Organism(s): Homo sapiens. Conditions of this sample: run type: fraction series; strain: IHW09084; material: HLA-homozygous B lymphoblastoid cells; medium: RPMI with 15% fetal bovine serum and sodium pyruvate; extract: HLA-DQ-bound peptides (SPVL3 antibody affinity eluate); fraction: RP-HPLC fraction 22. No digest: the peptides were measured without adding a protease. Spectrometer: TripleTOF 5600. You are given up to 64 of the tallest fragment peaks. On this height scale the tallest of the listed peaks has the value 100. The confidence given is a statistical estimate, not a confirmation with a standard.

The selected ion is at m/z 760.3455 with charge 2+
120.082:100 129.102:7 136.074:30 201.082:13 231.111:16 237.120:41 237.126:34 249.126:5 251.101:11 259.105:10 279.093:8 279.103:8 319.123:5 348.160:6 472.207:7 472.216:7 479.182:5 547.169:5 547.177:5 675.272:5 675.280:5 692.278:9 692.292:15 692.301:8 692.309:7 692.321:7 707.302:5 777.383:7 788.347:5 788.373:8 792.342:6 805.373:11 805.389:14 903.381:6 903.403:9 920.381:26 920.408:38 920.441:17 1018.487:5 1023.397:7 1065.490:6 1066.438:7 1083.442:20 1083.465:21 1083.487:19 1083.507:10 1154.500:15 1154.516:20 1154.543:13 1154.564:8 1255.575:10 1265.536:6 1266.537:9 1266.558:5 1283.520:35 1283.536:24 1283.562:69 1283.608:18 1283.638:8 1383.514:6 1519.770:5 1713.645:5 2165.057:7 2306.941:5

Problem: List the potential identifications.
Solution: KNNDGYIDYAEFA (0.99)

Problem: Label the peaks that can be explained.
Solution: 237.126 is y2, 472.216 is b4, 692.301 is b6, 805.389 is b7, 920.408 is b8, 1083.465 is b9, 1154.516 is b10, 1283.562 is b11, 348.160 is y3-H2O, 675.272 is b6-NH3, 788.347 is b7-NH3, 903.381 is b8-NH3, 1066.438 is b9-NH3, 1265.536 is b11-H2O, 1266.537 is b11-NH3, 707.302 is b12-NH3^2+, 479.182 is internal DYAE, 120.082 is Imm-F, 136.074 is Imm-Y